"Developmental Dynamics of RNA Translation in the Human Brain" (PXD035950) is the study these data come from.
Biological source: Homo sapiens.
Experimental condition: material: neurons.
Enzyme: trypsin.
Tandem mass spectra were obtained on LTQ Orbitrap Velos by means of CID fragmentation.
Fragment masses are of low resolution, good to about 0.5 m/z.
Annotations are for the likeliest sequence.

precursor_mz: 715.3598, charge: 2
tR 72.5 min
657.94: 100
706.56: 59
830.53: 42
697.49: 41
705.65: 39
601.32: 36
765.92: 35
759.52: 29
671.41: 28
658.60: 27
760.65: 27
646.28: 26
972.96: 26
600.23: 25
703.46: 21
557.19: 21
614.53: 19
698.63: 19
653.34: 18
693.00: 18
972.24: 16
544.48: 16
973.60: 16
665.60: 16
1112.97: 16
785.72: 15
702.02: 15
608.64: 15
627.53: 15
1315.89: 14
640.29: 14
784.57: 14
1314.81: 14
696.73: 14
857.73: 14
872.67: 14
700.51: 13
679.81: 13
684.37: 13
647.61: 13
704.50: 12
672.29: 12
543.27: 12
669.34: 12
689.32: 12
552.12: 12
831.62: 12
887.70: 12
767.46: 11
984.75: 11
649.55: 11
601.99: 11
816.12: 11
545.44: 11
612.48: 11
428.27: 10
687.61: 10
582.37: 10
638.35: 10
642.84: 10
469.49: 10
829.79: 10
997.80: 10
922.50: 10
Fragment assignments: 428.27 y4-H2O, 543.27 y5, 582.37 y6-H2O, 600.23 y6, 646.28 b5, 653.34 y7-H2O, 657.94 b12++, 671.41 y7, 672.29 y7 13C, 706.56 p-H2O++, 759.52 b6, 767.46 y8-NH3, 784.57 y8, 830.53 b7, 831.62 b7 13C, 887.70 b8, 984.75 b9, 1314.81 b12
Likeliest peptide: YFHVVIAGPQDSP [secure]
PTMs: none
Bonds covered: 6 of 12
From protein: Ubiquitin-conjugating enzyme E2 N (UBE2N, P61088)
Precursor neutral mass: 1428.705 Da